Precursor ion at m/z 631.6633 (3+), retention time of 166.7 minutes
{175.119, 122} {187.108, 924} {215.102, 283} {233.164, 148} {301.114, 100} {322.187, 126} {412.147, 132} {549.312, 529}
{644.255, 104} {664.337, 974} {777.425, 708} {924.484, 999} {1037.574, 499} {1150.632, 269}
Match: DVEGQDVLLFIDNIFR
Assignment confidence: 0.99
Modifications: none
Molecular formula: C86H133N21O27
Calculated monoisotopic mass: 1891.9680 Da
Precursor mass error: +0.0 ppm
Matched intensity: 91%
Cleavages seen: 9 of 15
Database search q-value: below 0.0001
Protein: ATP synthase subunit beta (atpD, P95789)
Organism: Streptococcus mutans
Precursor neutral mass: 1891.968 Da
Order not fixed by the main ion series: D1-V2, E3-D6, V7-L8, N13-I14
Explained peaks:
175.119  y1
187.108  a2
215.102  b2
301.114  GQD internal
322.187  y2
549.312  y4
644.255  b6
664.337  y5
777.425  y6
924.484  y7
1037.574  y8

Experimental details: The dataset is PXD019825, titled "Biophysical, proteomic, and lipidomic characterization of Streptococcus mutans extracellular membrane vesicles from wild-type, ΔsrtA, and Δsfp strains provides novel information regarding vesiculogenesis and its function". Sample from Streptococcus mutans serotype C. Experimental condition: material: cytoplasmic membrane; medium: Terleckyj defined medium; genotype: sfp deletion. Proteolysis: trypsin. Mass spectrometer: Q Exactive HF.